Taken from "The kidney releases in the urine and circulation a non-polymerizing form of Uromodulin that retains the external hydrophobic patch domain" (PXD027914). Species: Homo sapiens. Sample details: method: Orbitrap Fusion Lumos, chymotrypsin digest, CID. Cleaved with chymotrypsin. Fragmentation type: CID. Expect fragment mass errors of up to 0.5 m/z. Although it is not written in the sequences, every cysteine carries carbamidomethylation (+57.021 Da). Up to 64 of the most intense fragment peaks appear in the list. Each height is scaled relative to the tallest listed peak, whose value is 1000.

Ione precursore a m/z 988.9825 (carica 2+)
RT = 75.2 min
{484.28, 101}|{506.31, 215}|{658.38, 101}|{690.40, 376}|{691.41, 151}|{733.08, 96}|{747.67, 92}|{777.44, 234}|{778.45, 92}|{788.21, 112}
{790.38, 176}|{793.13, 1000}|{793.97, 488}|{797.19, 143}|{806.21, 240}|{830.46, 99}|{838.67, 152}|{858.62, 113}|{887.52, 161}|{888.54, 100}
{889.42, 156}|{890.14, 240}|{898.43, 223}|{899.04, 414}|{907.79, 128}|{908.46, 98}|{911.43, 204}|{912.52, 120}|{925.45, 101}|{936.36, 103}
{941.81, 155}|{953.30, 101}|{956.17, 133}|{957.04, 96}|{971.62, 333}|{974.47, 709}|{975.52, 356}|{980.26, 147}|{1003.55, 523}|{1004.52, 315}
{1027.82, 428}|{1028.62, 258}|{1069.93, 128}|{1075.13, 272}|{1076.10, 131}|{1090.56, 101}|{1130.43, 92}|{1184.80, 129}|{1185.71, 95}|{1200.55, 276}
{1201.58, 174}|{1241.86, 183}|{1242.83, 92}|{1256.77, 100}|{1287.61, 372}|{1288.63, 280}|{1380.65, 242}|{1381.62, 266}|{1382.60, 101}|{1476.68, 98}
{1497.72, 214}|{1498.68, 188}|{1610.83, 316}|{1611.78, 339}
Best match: DSVTVRN[Deamidated]GGSPESPIIGQY - 0.95
PTMs: deamidation on N7
Elemental formula: C84H133N23O32
Theoretical neutral mass: 1975.9487 Da
Mass error: +0.9 ppm
Explained intensity: 45%
Bond coverage: 10 of 18
Neutral mass: 1975.950 Da
Order taken from the database: D1-V3, V5-R6, N7-G8, P11-E12, P14-I15, G17-Y19
Matched peaks:
484.28  b5-H2O
658.38  b6
690.40  y6
691.41  y6 13C
777.44  y7
778.45  y7 13C
788.21  y15++
830.46  b8
838.67  y16++
887.52  b9
888.54  b9 13C
889.42  y8-NH3
974.47  b10
975.52  b10 13C
980.26  precursor-H2O++
1003.55  y9
1004.52  y9 13C
1090.56  y10
1200.55  b12
1201.58  b12 13C
1287.61  b13
1288.63  b13 13C
1497.72  b15
1498.68  b15 13C
1610.83  b16
1611.78  b16 13C